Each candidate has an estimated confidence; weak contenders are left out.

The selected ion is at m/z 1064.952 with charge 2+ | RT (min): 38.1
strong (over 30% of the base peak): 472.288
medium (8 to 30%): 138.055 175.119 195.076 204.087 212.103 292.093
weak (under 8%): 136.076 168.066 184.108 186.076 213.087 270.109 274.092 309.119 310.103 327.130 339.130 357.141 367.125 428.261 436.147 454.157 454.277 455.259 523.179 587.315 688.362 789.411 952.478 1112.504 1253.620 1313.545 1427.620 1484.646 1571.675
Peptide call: NPDGSSSGPW[+31.9898]C[+57.0215]YTTDPTVR
Assignment confidence: 0.90
PTMs: dioxidation on W10 and carbamidomethylation on C11; Elemental formula: C88H129N25O35S; Intensity explained: 77%; Cleavages seen: 12 of 18; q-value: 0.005; From protein: Prothrombin (F2, F7BFJ1); Residues: 160-178; Order taken from the database: N1-P2, G4-S6, P9-W10, P16-V18
Marked peaks: 175.119 y1, 472.288 y4, 587.315 y5, 688.362 y6, 789.411 y7, 952.478 y8, 1112.504 y9, 1427.620 y11, 1484.646 y12, 1571.675 y13, 212.103 b2, 327.130 b3, 454.277 y4-H2O, 455.259 y4-NH3, 1313.545 y10-NH3, 195.076 b2-NH3, 309.119 b3-H2O, 310.103 b3-NH3, 367.125 b4-NH3, 454.157 b5-NH3, 184.108 a2, 213.087 internal PD, 270.109 internal PDG, 357.141 internal PDGS, 136.076 imm. Y

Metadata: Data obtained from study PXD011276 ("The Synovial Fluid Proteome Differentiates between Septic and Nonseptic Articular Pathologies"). The sample was taken from Equus caballus. The sample: material: synovial fluid; health: osteochondrosis; extract: ProteoMiner low-abundance protein enrichment, on-bead tryptic digest. Proteins were digested with trypsin. Analysis was carried out on Q Exactive.